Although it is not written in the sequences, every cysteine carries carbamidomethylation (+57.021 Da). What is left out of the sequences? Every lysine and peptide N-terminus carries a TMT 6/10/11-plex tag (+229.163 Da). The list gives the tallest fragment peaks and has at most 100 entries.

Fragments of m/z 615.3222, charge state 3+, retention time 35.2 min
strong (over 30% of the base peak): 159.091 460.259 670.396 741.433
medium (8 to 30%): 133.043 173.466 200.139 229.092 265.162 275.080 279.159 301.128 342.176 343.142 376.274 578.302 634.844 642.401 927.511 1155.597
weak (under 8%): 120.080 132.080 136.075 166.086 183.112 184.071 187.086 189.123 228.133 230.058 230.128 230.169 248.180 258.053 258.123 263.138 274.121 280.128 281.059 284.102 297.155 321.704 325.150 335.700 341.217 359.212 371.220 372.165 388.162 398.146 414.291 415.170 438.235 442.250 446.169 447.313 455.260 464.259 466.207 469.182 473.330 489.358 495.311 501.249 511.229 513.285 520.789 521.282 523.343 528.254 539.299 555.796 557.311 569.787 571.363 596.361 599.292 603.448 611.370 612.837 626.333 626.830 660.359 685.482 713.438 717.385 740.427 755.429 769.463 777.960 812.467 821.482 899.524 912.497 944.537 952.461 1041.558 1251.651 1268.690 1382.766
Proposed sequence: ETPIAWNNLLCNIG, probability 0.99
PTMs: only the fixed ones; Precursor error: -2.9 ppm; Explained intensity: 60%; Backbone bonds with an ion: 10 of 13; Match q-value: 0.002; Protein: Glucoamylase (CTHT_0002240, G0RZA2); Precursor neutral mass: 1842.945 Da; Order taken from the database: L10-N12, I13-G14
Fragment annotation: 189.123 [y2] | 359.212 [b1] | 460.259 [b2] | 557.311 [b3] | 670.396 [b4] | 741.433 [b5] | 927.511 [b6] | 1041.558 [b7] | 1155.597 [b8] | 1268.690 [b9] | 446.169 [y4-NH3] | 442.250 [b2-H2O] | 539.299 [b3-H2O] | 1251.651 [b9-NH3] | 642.401 [a4] | 713.438 [a5] | 200.139 [NL-CO internal] | 228.133 [NL internal] | 229.092 [NN internal] | 230.128 [AW-CO internal] | 258.123 [AW internal] | 274.121 [LC internal] | 275.080 [CN internal] | 301.128 [WN internal] | 341.217 [NLL internal] | 342.176 [NNL internal] | 372.165 [AWN internal] | 388.162 [LCN internal] | 415.170 [WNN internal] | 455.260 [NNLL internal] | 501.249 [NLLC internal] | 528.254 [WNNL internal] | 133.043 [immonium C(cam)] | 159.091 [immonium W] | 230.169 [intact tag]

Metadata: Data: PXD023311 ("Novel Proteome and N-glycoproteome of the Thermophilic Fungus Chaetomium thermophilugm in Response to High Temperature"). Source species: Thermochaetoides thermophila. Sample details: strain: CGMCC 3.17990; material: mycelium; medium: CCM medium; time: 3 days growth; temperature: 30, 50 and 55 °C mixed in one TMT set; fraction: 11. enzyme=trypsin. How were the spectra acquired? On Q Exactive Plus, using HCD.